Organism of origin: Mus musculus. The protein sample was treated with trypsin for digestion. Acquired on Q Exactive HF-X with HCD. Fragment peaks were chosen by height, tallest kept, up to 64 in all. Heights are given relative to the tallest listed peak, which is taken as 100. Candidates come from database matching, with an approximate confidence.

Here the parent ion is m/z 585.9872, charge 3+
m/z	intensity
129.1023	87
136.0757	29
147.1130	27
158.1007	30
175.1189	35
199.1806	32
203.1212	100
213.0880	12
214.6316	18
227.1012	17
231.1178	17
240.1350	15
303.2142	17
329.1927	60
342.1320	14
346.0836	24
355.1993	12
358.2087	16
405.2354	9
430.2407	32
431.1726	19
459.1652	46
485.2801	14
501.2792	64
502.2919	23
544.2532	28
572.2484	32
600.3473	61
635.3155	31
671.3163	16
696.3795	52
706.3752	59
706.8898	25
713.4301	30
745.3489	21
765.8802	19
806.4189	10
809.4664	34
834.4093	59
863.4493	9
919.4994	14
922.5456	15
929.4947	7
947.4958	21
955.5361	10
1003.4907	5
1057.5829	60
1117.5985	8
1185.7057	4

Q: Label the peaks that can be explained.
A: 147.1130 y1 +K, 696.3795 y6, 809.4664 y7 +L, 405.2354 y7²⁺, 922.5456 y8 +L, 635.3155 b5, 834.4093 b7 +AQ, 947.4958 b8 +L, 1117.5985 b10 +LG, 129.1023 y1-H2O, 806.4189 a7, 919.4994 a8, 136.0757 Imm-Y

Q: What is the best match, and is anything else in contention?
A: IRDSYAQLLGHQNLK (99%)